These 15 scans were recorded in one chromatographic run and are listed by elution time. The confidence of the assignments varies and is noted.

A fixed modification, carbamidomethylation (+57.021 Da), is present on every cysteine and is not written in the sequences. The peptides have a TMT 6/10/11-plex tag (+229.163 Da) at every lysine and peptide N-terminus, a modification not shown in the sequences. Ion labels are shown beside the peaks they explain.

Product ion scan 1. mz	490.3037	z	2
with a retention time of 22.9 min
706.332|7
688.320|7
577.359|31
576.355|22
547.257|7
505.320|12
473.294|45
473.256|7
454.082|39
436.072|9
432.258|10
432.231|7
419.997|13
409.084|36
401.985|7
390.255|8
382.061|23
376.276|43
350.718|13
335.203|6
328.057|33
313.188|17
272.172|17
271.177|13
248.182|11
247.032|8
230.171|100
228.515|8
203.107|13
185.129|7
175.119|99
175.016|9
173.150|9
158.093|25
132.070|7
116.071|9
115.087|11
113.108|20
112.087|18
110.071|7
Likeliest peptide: unidentified
Observed mass: 978.593 Da

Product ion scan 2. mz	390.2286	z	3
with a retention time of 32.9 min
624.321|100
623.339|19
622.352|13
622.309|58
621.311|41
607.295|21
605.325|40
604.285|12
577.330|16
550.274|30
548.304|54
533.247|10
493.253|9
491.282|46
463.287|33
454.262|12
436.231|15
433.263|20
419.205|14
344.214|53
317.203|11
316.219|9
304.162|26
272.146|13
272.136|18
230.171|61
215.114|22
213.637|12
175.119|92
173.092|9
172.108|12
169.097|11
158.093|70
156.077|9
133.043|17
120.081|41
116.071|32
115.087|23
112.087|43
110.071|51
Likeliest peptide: no confident match
Observed mass: 1167.664 Da

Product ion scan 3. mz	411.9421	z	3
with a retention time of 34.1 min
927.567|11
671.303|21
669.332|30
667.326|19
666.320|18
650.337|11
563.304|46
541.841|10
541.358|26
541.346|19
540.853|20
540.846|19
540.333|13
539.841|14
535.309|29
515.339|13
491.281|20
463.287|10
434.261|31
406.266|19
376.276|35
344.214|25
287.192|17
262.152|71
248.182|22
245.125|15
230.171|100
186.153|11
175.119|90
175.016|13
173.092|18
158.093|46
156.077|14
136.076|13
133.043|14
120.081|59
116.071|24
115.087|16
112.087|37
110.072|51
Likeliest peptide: unknown
Observed mass: 1232.804 Da

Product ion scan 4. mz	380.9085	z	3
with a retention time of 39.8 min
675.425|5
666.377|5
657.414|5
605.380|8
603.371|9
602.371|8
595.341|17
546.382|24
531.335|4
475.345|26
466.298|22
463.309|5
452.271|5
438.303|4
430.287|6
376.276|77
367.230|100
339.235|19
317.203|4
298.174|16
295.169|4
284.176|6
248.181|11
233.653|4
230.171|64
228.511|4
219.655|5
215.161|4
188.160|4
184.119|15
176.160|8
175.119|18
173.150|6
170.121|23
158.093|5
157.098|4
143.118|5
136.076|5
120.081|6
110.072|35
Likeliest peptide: no peptide assigned
Observed mass: 1139.704 Da

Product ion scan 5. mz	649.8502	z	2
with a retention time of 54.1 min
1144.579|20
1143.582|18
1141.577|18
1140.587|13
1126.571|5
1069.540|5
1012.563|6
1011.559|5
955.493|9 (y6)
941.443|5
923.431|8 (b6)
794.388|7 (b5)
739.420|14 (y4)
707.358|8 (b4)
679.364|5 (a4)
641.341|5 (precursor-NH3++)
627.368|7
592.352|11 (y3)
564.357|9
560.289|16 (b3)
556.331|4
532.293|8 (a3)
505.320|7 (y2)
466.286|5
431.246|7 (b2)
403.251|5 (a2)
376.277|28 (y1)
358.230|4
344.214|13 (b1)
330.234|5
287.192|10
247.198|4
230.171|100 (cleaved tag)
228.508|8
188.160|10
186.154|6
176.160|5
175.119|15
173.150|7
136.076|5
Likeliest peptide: NSEFSEK
Estimated probability: 0.95
Calculated monoisotopic mass: 1297.6920 Da | Explained intensity: 55% | Observed mass: 1297.686 Da

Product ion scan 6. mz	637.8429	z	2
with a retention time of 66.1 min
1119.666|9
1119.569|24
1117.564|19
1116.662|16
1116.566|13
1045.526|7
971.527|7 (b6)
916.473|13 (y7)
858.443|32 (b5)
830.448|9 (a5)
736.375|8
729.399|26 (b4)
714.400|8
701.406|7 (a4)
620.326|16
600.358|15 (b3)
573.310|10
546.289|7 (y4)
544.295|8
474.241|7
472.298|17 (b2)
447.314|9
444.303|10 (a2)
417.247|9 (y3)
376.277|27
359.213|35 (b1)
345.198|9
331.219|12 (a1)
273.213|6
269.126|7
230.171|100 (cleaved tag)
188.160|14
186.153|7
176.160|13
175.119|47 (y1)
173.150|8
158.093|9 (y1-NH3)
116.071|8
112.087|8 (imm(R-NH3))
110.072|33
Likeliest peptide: EIQEELER
Estimated probability: 0.95
Calculated monoisotopic mass: 1273.6717 Da | Explained intensity: 56% | Observed mass: 1273.671 Da

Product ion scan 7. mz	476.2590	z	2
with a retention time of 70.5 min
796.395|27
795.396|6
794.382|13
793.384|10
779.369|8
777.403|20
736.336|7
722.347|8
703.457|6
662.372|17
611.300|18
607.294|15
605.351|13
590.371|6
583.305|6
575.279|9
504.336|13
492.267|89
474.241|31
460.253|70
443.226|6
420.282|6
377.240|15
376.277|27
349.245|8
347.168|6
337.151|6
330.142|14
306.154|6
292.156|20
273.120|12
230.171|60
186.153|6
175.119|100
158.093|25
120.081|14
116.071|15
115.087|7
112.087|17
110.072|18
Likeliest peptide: no confident match
Observed mass: 950.503 Da

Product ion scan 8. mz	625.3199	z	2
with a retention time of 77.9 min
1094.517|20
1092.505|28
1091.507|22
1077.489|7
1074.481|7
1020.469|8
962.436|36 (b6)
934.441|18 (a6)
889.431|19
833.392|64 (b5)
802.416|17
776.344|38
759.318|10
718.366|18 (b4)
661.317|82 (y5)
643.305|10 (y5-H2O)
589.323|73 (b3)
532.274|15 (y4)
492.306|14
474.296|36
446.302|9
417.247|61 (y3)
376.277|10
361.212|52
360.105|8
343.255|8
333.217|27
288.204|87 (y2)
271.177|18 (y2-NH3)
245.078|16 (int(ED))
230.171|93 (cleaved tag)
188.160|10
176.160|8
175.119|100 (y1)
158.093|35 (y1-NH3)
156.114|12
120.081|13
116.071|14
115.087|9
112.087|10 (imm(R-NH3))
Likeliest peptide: DLMEDELR
Estimated probability: 0.40
Competing matches: DLMDEELR (0.05)
The order of two neighbouring residues is in doubt.
Observed mass: 1248.625 Da

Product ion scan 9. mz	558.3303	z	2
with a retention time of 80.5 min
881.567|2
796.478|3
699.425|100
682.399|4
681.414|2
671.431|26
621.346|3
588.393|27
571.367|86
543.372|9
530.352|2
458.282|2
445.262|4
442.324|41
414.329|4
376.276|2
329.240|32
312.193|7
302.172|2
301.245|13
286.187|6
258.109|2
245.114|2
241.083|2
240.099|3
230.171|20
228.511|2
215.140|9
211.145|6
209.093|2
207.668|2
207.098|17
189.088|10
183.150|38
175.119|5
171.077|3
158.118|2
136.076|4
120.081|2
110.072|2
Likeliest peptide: not identified
Observed mass: 1114.646 Da

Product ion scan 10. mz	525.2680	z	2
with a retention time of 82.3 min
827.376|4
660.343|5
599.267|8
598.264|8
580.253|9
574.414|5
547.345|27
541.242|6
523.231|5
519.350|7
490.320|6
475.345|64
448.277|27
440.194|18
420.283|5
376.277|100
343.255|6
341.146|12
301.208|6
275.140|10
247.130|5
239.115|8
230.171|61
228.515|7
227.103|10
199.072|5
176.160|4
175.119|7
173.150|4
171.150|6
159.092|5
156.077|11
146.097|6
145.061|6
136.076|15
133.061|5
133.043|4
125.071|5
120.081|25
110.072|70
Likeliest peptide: no confident match
Observed mass: 1048.521 Da

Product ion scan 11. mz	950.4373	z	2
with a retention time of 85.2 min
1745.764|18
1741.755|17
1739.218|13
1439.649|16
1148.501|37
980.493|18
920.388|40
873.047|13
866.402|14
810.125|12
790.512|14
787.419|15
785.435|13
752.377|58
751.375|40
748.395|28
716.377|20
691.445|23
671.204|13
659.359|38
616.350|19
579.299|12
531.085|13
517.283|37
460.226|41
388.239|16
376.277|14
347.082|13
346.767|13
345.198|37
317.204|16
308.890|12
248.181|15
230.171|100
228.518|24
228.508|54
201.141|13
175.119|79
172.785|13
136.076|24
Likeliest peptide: unidentified
Observed mass: 1898.860 Da

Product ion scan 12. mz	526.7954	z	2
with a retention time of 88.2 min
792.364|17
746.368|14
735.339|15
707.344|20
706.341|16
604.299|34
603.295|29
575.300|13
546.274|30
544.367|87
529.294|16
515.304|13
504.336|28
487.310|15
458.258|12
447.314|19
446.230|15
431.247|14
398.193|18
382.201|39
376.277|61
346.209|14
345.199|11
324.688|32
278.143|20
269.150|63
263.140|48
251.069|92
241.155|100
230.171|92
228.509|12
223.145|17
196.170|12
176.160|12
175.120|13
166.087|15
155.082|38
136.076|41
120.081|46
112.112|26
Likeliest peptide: no confident match
Observed mass: 1051.576 Da

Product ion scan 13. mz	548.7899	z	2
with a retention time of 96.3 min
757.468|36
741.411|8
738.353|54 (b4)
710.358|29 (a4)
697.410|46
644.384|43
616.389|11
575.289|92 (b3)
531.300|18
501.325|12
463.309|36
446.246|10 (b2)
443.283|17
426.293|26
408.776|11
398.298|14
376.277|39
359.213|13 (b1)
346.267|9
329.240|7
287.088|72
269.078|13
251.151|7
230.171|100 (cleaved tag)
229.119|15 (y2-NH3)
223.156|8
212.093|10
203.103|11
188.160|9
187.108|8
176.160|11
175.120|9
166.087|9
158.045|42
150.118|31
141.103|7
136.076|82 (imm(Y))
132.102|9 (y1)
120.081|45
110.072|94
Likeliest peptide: ESEYLNI
Estimated probability: 0.50
Observed mass: 1095.565 Da

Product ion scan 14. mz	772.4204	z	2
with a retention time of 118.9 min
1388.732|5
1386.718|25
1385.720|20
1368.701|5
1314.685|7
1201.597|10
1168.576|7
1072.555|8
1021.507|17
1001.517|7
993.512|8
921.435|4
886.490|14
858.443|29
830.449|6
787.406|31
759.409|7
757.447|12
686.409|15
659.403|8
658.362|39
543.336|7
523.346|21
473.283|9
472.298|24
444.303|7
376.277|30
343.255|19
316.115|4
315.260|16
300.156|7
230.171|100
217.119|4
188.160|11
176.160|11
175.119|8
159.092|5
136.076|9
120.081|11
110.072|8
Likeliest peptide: unknown
Observed mass: 1542.826 Da

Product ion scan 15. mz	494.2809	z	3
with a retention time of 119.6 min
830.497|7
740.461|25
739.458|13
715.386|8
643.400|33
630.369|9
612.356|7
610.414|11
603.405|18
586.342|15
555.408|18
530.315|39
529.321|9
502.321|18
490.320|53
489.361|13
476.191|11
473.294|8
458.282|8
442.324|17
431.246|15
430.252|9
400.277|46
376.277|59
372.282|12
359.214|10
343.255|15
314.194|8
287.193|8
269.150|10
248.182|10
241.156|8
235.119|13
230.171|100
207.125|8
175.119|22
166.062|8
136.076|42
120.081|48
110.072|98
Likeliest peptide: unidentified
Observed mass: 1479.821 Da

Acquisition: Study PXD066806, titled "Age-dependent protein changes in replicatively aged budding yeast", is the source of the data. The sample was sourced from Saccharomyces cerevisiae. The sample: strain: BY4743 (diploid); material: isolated nuclei. Protease: trypsin. Spectrometer: Q Exactive.